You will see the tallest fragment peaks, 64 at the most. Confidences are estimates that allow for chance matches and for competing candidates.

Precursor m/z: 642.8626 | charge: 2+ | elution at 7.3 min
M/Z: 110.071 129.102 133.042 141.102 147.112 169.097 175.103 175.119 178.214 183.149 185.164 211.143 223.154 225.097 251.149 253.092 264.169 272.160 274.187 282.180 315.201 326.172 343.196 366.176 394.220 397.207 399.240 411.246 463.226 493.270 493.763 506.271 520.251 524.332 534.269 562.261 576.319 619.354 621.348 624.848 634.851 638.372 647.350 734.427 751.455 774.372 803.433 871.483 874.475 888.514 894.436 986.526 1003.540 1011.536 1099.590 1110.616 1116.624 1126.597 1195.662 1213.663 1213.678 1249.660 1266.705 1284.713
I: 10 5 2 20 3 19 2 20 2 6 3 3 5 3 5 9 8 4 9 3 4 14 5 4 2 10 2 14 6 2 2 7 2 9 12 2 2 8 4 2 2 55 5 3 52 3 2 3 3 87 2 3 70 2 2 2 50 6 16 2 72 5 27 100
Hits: {"APLDHINLHVR": "99%"}
Modified residues: none; Chemical formula: C57H93N19O15; Calculated mass: 1283.7099 Da; Precursor error: +0.6 ppm; Matched intensity: 89%; Bonds covered: 10 of 10; Measured neutral mass: 1283.711 Da; Order not shown by the fragments: none
Interpreted peaks:
110.071 imm H
141.102 a2
169.097 b2
175.119 y1
183.149 int. PL-CO
211.143 int. PL
223.154 int. HI-CO
225.097 int. DH-CO
251.149 int. HI
253.092 int. DH
264.169 b3-H2O
274.187 y2
282.180 b3
326.172 int. PLD
366.176 int. LDH
394.220 y3-NH3
397.207 b4
411.246 y3
463.226 int. PLDH
493.270 y8-H2O²⁺
493.763 y8-NH3²⁺
506.271 b9²⁺
524.332 y4
534.269 b5
619.354 a6
621.348 y5-NH3
638.372 y5
647.350 b6
734.427 y6-NH3
751.455 y6
871.483 y7-NH3
874.475 b8
888.514 y7
1003.540 y8
1011.536 b9
1099.590 y9-NH3
1116.624 y9
1195.662 y10-H2O
1213.678 y10
1284.713 parent

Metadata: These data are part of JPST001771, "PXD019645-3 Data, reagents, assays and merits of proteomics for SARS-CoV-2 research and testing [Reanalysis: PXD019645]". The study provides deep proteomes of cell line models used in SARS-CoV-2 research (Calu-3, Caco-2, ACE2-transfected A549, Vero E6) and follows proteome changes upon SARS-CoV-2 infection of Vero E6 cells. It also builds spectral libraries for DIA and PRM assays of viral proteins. The digesting enzyme was trypsin. Data were collected on Orbitrap Fusion Lumos.